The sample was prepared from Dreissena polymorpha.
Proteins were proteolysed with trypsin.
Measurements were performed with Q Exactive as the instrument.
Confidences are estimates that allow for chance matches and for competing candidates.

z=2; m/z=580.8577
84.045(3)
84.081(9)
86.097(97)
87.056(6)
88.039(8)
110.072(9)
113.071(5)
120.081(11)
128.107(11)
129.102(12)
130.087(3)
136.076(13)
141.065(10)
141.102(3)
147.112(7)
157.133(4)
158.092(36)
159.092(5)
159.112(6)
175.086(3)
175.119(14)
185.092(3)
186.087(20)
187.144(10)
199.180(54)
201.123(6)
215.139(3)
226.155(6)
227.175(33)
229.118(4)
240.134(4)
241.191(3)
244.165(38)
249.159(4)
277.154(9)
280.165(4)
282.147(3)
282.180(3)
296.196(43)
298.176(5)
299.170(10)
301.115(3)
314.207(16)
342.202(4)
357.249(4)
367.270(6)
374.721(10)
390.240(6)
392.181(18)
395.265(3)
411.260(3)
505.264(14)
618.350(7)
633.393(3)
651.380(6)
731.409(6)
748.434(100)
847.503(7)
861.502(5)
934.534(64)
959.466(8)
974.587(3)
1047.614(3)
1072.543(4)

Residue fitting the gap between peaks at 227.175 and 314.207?
Difference 87.032, in line with serine (S) (residue mass 87.032).

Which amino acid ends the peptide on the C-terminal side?
Residue: arginine (R).

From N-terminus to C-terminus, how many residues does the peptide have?
It has 10 residues.

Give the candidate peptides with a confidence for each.
LLSVPSILYR
Match probability: 0.99
Could also be: none in contention

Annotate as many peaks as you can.
86.097 L/I immonium, 136.076 Y immonium, 158.092 y1-NH3, 175.119 y1, 185.092 int. PS, 199.180 a2, 201.123 int. LS, 227.175 b2, 249.159 int. LY-CO, 277.154 int. LY, 280.165 int. PSI-H2O, 296.196 b3-H2O, 298.176 int. PSI, 314.207 b3, 374.721 y6++, 390.240 int. ILY, 395.265 b4-H2O, 411.260 int. PSIL, 651.380 y5, 731.409 y6-NH3, 748.434 y6, 847.503 y7, 934.534 y8, 1047.614 y9

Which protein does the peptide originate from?
Derlin (DPMN_162633, A0A9D4ITS5), residues 196 to 205.

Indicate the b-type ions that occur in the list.
b2 and b3.

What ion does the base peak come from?
The peak at m/z 748.434 comes from y6, that is, the last 6 residues (PSILYR), charge 1+.